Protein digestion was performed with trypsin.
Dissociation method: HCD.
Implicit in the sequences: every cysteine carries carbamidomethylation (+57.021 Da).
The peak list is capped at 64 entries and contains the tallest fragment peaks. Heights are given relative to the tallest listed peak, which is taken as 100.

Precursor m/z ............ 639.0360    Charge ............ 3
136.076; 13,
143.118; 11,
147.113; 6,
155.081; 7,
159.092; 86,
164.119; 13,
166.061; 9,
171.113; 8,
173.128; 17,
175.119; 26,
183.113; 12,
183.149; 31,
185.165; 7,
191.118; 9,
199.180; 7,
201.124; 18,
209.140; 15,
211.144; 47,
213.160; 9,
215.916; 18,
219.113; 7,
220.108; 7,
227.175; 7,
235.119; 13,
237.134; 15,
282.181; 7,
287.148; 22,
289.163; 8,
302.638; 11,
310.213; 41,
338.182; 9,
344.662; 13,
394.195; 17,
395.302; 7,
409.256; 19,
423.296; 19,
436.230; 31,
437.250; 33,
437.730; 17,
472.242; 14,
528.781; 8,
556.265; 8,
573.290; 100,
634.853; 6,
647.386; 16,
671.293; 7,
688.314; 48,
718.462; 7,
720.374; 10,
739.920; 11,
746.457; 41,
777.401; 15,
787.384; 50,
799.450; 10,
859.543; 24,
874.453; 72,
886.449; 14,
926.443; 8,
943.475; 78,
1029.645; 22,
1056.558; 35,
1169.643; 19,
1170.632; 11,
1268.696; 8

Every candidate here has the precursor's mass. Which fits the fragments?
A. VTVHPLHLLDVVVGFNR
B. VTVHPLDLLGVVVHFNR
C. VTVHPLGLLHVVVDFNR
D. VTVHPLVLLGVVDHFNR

Answer: D
b and y ion matches: 9 for A, 11 for B, 10 for C and 23 for D.

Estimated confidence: 99%
Assigned peaks: 573.29 (y4), 943.48 (y8), 787.38 (y6), 688.31 (y5), 211.14 (PL internal), 746.46 (b7), 310.21 (PLV internal), 1056.56 (y9), 437.25 (b4), 183.15 (PL-CO internal), 436.23 (y3), 175.12 (y1), 859.54 (b8), 1029.65 (b10), 287.15 (y4^2+), 409.26 (a4), 1169.64 (y10), 423.30 (PLVL internal), 201.12 (b2), 394.20 (y6^2+), 173.13 (a2), 647.39 (b6), 237.13 (VH internal), 209.14 (VH-CO internal), 472.24 (y8^2+), 886.45 (y7), 235.12 (HP internal), 344.66 (y5^2+), 183.11 (b2-H2O), 739.92 (y13^2+), 143.12 (LG-CO internal), 799.45 (y14-H2O^2+), 338.18 (TVH internal), 213.16 (LV internal), 289.16 (y2), 528.78 (y9^2+), 926.44 (y8-NH3), 556.27 (y4-NH3), 171.11 (LG internal), 185.17 (LV-CO internal), 671.29 (y5-NH3), 282.18 (b3-H2O), 199.18 (LL-CO internal), 718.46 (a7), 227.18 (LL internal), 634.85 (y11^2+)